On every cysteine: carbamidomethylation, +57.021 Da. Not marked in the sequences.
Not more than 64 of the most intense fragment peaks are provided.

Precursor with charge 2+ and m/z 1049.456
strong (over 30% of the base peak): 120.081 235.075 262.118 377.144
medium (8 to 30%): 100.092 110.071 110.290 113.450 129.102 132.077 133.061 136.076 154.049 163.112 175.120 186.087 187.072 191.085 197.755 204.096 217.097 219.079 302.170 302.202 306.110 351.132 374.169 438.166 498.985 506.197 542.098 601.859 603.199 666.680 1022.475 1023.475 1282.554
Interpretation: SM(+15.99)DGVENLM(+15.99)KDDDAAEAVR
Match confidence: 60%
Alternative assignments: n/a
Annotation:
235.075: b2
175.120: y1
506.197: b5

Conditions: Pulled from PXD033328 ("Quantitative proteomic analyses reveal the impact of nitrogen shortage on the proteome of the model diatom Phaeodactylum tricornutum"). This sample is of Phaeodactylum tricornutum origin. Experimental condition: strain: Pt1 CCMP2561; material: cells; time: 7 days. For digestion, trypsin was used. Acquisition: HCD on Q Exactive HF.